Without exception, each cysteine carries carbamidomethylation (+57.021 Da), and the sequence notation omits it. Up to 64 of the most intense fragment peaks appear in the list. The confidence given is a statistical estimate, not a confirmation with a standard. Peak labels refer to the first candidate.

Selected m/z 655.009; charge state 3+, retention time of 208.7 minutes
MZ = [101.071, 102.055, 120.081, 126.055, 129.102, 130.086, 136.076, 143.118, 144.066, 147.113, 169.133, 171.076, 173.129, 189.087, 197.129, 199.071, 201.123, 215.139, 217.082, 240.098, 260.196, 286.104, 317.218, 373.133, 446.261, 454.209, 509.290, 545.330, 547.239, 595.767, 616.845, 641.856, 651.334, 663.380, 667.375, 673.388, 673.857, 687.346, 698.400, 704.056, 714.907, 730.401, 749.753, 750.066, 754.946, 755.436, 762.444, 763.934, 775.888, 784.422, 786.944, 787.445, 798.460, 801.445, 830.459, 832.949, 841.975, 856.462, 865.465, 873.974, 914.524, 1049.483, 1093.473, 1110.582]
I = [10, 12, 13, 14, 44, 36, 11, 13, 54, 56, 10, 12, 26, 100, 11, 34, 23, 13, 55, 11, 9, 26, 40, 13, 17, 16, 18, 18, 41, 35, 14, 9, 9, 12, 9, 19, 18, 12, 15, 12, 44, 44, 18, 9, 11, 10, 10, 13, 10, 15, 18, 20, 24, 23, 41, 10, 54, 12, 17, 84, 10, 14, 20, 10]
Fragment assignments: 147.113 (y1) | 260.196 (y2) | 317.218 (y3) | 446.261 (y4) | 545.330 (y5) | 673.388 (y6) | 801.445 (y7) | 914.524 (y8) | 673.857 (y11²⁺) | 730.401 (y12²⁺) | 786.944 (y13²⁺) | 830.459 (y14²⁺) | 873.974 (y15²⁺) | 217.082 (b2) | 129.102 (y1-H2O) | 130.086 (y1-NH3) | 784.422 (y7-NH3) | 641.856 (y11-CH4SO²⁺) | 698.400 (y12-CH4SO²⁺) | 754.946 (y13-CH4SO²⁺) | 798.460 (y14-CH4SO²⁺) | 841.975 (y15-CH4SO²⁺) | 865.465 (y15-NH3²⁺) | 199.071 (b2-H2O) | 286.104 (b3-H2O) | 373.133 (b4-H2O) | 189.087 (a2) | 173.129 (int(SL-CO)) | 201.123 (int(SL)) | 101.071 (Imm-Q) | 102.055 (Imm-E) | 787.445 (y13²⁺ M+1)
Proposed peptides:
1) DTSSLLRM[Oxidation]ELQQVEGLK (confidence 99%)
PTMs: oxidation on M8
Elemental formula: C82H143N23O30S
Calculated mass: 1962.0092 Da
Intensity explained: 65%
Bond coverage: 13 of 16
Protein: RUN and FYVE domain-containing protein 1 (RUFY1, Q96T51)
Residues: 570-586
Organism: Homo sapiens
Order not fixed by the main ion series: D1-T2, R7-E9

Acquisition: Sample origin: Homo sapiens. The sample was digested using trypsin. Note that fragmentation was by HCD.